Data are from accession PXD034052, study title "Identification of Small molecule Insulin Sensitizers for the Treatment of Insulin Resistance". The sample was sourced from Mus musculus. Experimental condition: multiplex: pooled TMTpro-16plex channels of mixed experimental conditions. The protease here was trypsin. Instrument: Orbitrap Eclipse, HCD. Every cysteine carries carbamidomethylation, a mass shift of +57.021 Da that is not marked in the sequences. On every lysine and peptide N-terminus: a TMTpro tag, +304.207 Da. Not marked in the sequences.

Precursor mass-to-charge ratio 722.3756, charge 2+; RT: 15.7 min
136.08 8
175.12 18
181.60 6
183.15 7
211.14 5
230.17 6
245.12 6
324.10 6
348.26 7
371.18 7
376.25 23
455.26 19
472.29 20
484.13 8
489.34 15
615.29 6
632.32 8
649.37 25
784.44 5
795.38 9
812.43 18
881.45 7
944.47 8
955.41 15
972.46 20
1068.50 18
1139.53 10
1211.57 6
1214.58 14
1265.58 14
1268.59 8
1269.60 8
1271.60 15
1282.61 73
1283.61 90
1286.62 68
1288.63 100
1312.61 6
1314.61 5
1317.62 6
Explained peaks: y1 +R (175.12), y4 +PLS (472.29), y5 +C (632.32), y6 +Y (795.38), y7 +C (955.41), y8 +I (1068.50), b1 +A (376.25), b2 +I (489.34), b3 +C (649.37), b4 +Y (812.43), b5 +C (972.46), y2-NH3 (245.12), y4-NH3 (455.26), y5-NH3 (615.29), a1 (348.26), a4 (784.44), a5 (944.47), CPL internal (371.18), CYC internal (484.13), imm Y (136.08)
Ranking:
1. AICYCPLSR [0.99]
Elemental formula: C56[13C]7H103N15[15N]2O17S2
Error: +2.2 ppm
Share of listed intensity explained: 37%
Cleavages seen: 6 of 8
Protein: Ribonuclease H2 subunit A (Rnaseh2a, Q9CWY8)
Organism: Mus musculus
Specificity: one end was not made by the enzyme
Residues the ladder does not order: P6-S8